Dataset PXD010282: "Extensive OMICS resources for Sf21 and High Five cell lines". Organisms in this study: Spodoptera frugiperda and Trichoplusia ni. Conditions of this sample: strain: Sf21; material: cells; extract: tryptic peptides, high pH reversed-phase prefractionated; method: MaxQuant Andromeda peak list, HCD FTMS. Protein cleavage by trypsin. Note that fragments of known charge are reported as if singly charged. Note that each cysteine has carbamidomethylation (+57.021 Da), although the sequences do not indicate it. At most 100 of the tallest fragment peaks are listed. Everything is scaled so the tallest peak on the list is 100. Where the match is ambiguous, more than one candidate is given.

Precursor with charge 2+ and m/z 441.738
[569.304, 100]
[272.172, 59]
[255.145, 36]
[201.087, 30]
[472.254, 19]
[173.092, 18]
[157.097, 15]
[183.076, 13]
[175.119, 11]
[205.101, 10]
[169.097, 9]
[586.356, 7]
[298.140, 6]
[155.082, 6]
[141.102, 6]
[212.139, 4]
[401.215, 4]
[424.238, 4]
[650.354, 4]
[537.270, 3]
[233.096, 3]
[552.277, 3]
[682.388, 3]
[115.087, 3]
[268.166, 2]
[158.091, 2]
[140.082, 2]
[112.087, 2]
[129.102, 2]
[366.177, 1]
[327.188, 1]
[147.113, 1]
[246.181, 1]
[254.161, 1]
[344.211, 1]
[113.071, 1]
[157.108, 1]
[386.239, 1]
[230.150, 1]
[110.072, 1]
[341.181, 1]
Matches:
1) EAIPAEPR (confidence 99%)
Calculated mass: 881.4607 Da | Backbone bonds with an ion: 6 of 7 | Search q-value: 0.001 | Observed mass: 881.461 Da | Order not shown by the fragments: E1-A2
Peak assignments:
* 112.087 = imm. R-NH3
* 141.102 = PA-CO internal
* 157.108 = y1-H2O
* 158.091 = y1-NH3
* 169.097 = PA internal
* 173.092 = a2
* 175.119 = y1
* 183.076 = b2-H2O
* 201.087 = b2
* 254.161 = y2-H2O
* 255.145 = y2-NH3
* 272.172 = y2
* 298.140 = PAE internal
* 401.215 = y3
* 472.254 = y4
* 552.277 = y5-NH3
* 569.304 = y5
* 682.388 = y6